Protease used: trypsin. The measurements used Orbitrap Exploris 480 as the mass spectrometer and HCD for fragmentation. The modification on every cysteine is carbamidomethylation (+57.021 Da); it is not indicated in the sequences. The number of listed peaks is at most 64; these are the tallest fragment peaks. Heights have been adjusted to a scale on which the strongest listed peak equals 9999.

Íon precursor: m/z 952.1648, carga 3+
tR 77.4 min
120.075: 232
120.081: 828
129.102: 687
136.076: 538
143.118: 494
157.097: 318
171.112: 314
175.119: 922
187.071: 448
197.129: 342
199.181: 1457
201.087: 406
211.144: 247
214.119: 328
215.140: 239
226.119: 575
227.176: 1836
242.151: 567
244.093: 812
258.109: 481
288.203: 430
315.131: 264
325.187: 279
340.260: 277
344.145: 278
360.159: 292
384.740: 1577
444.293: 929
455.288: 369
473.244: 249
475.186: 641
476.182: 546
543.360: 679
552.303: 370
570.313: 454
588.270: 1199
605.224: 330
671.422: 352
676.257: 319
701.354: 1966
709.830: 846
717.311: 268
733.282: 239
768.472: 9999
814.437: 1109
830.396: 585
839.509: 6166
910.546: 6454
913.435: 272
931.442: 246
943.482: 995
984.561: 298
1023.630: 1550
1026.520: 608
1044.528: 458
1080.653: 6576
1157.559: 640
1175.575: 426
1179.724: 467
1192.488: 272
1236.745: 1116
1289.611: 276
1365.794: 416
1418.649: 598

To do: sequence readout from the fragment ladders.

Taking the precursor at m/z 952.1648 with its charge of 3+, we get a neutral mass of 2853.473 Da.

With water plus a proton (19.018) as the starting point, the y ladder from the C-terminus reads:
y1 175.119: +156.101 = R
y2 288.203: +113.084 = L/I
y 444.293: +156.090 = a gap, perhaps R, or G + V
y 543.360: +99.067 = V
y 671.422: +128.062 = Q
y 768.472: +97.050 = P
y 839.509: +71.037 = A
y 910.546: +71.037 = A
y 1023.630: +113.084 = L/I
y 1080.653: +57.023 = G
y 1179.724: +99.071 = V
y 1236.745: +57.021 = G
y 1365.794: +129.049 = E
Difference between MH+ and the last y ion: 1488.69 = residues not identified by this step

From the N-terminus, the b series, with one proton (1.007) as its origin:
b2 227.176: +226.169 = a mass that would fit L/I + L/I
b3 340.260: +113.084 = L/I
b4 455.288: +115.028 = D
b5 570.313: +115.025 = D
b6 701.354: +131.041 = M
b7 814.437: +113.083 = L/I
b8 943.482: +129.045 = E
b9 1044.528: +101.046 = T
b10 1175.575: +131.047 = M
b11 1289.611: +114.036 = N
b12 1418.649: +129.038 = E

Given the precursor mass, the b ion at 1418.649 and the y ion at 1365.794 break bonds that are 71.04 apart: A

Reading, N- to C-terminus: {226.169}LDDMLETMNEAEGVGLAAPQV{156.090}LR (unresolved stretches are given as masses). L is written for L/I.

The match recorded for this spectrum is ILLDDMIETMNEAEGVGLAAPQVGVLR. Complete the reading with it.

226.169: IL, 226.168 by calculation
156.090: GV, 156.090 by calculation
Whole peptide: calculated 2853.462 Da, measured 2853.473.

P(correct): 99%
Fragment matches: y1 +R 175.119; y2 +L 288.203; y4 +GV 444.293; y5 +V 543.360; y6 +Q 671.422; y7 +P 768.472; y7(2+) 384.740; y8 +A 839.509; y9 +A 910.546; y10 +L 1023.630; y11 +G 1080.653; y12 +V 1179.724; y13 +G 1236.745; y14 +E 1365.794; b2 +IL 227.176; b3 +L 340.260; b4 +D 455.288; b5 +D 570.313; b6 +M 701.354; b7 +I 814.437; b8 +E 943.482; b9 +T 1044.528; b10 +M 1175.575; b11 +N 1289.611; b12 +E 1418.649; b5-H2O 552.303; b9-H2O 1026.520; b10-H2O 1157.559; a2 199.181; int(GV-CO) 129.102; int(GL-CO) 143.118; int(GV) 157.097; int(GL) 171.112; int(EG) 187.071; int(EA) 201.087; int(GVG) 214.119; int(PQ) 226.119; int(GLA) 242.151; int(NE) 244.093; int(AEG) 258.109; int(NEA) 315.131; int(PQV) 325.187; int(LDD) 344.145; int(DMI) 360.159; int(LDDM) 475.186; int(ETMN) 476.182